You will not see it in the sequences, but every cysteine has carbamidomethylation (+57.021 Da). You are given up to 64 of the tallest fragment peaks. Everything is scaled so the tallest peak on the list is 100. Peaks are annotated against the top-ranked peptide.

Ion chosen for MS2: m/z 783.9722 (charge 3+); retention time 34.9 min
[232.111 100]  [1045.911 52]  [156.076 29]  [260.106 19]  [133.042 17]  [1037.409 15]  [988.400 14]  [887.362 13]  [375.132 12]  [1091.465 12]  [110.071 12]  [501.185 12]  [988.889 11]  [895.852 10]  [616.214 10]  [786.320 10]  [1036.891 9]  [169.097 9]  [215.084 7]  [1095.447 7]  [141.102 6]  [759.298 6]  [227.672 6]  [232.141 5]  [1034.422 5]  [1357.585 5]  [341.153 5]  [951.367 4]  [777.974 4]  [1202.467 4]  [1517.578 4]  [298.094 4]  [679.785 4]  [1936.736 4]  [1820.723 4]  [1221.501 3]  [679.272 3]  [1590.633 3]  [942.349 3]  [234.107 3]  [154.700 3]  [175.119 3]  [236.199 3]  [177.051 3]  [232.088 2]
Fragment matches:
156.076  y1
341.153  y3
501.185  y4
616.214  y5
786.320  y7
887.362  y8
1034.422  y9
1091.465  y10
1357.585  y12
679.272  y12(2+)
1517.578  y13
759.298  y13(2+)
895.852  y15(2+)
988.400  y17(2+)
1045.911  y18(2+)
1095.447  y19(2+)
260.106  b2
375.132  b3
1202.467  y11-18
951.367  y16-17(2+)
1036.891  y18-18(2+)
1037.409  y18-17(2+)
133.042  a1
232.111  a2
777.974  p-18(3+)
298.094  internal CH
110.071  H immonium
Peptide candidates:
1. CVDGQCICHEGFTGLDCGQH, 99%
Chemical formula: C93H140N30O34S4
Calculated mass: 2348.9031 Da
Precursor error: -3.5 ppm
Intensity explained: 83%
Bond coverage: 14 of 19
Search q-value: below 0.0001
Protein match: Tenascin (TNC, P24821)
Measured neutral mass: 2348.895 Da

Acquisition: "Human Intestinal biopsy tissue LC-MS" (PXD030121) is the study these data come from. Derived from Homo sapiens. Peptides were produced with trypsin as the protease. Note that the data were acquired on Orbitrap Exploris 480 with HCD fragmentation.